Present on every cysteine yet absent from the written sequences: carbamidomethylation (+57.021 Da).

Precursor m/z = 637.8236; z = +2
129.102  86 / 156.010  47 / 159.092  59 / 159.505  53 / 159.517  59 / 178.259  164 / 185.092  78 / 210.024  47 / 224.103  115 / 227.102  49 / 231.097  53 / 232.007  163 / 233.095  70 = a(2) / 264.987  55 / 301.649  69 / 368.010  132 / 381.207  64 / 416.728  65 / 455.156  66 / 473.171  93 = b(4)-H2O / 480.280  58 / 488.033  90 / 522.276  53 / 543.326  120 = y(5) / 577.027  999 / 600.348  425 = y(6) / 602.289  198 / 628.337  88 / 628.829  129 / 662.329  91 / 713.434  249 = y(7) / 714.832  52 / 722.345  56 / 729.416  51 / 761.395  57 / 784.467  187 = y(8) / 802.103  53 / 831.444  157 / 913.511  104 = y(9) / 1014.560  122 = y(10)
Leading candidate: EMTEALGPGTIR - confident, 99%
Mods: none | Formula: C53H91N15O19S | Monoisotopic mass: 1273.6336 Da | Precursor mass error: -0.8 ppm | Matched intensity: 28% | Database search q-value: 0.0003 | Protein: Major vault protein (Mvp, Q9EQK5) | Position in protein: 797-808 | Species: Mus musculus | Precursor neutral mass: 1273.633 Da

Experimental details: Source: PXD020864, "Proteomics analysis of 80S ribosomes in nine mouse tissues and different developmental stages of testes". Origin (species): Mus musculus. Experimental condition: material: testis; time: 4 weeks postnatal; extract: 80S ribosome (monosome) proteins. Digestion enzyme: trypsin. Measured on Orbitrap Fusion Lumos (HCD).